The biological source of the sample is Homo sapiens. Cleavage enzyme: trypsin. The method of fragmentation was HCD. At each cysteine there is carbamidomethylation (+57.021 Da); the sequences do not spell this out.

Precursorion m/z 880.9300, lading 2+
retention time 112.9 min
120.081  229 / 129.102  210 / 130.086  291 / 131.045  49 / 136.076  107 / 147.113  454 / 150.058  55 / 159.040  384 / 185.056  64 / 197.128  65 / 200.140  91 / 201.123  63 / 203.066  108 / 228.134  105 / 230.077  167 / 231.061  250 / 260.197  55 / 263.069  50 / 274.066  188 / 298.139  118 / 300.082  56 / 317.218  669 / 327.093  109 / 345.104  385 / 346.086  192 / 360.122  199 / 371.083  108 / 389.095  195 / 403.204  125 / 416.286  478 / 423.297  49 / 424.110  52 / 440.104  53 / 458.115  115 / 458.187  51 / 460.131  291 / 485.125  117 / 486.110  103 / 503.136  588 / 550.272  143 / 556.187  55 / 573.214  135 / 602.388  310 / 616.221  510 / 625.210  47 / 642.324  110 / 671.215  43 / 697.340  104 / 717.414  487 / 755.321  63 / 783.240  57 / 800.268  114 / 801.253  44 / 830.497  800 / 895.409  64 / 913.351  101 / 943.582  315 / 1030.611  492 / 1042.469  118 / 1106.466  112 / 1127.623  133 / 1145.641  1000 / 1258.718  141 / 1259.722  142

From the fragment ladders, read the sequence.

Precursor neutral mass is 1759.845 Da (m/z 880.9300, charge state 2+).

From the C-terminus, the y series, with water plus one proton (19.018) as its origin:
y1 147.113: +128.095 = K
y2 260.197: +113.084 = L/I
y3 317.218: +57.021 = G
y4 416.286: +99.068 = V
y6 602.388: +186.102 = a gap that may be S + V (this step gives no order)
y7 717.414: +115.026 = D
y8 830.497: +113.083 = L/I
y9 943.582: +113.085 = L/I
y10 1030.611: +87.029 = S
y11 1145.641: +115.030 = D
y12 1258.718: +113.077 = L/I
From the end of the y ladder to the whole peptide (MH+): 502.13 = residues not identified by this step

b series (read from the N-terminus; start 1.007, a proton):
b1 159.040: +158.033 = D with the terminal +43.01
b2 274.066: +115.026 = D
b3 389.095: +115.029 = D
b4 503.136: +114.041 = N
b5 616.221: +113.085 = L/I

From these steps alone: (+43.01)-DDDNLDSLLD[186.102]VGLK. Leu and Ile weigh the same, so both are written L.

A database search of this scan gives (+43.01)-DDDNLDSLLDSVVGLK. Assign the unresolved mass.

SV accounts for the 186.102 gap (calc. 186.100).
Peptide mass: 1759.848 Da (calculated).

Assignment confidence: 0.99
Peaks accounted for: 1145.641 (y11); 830.497 (y8); 317.218 (y3); 503.136 (b4); 616.221 (b5); 1030.611 (y10); 717.414 (y7); 416.286 (y4); 147.113 (y1); 345.104 (internal DDN); 159.040 (b1); 943.582 (y9); 602.388 (y6); 130.086 (y1-NH3); 231.061 (internal DD); 129.102 (y1-H2O); 389.095 (b3); 274.066 (b2); 230.077 (internal DN); 1259.722 (y12 isotope); 1258.718 (y12); 1127.623 (y11-H2O); 485.125 (b4-H2O); 800.268 (b7-H2O); 371.083 (b3-H2O); 203.066 (internal DS); 228.134 (internal NL); 486.110 (b4-NH3); 913.351 (b8-H2O); 200.140 (internal NL-CO); 185.056 (internal DS-H2O); 201.123 (internal SL); 260.197 (y2); 458.187 (internal DDNL); 131.045 (a1); 801.253 (b7-NH3)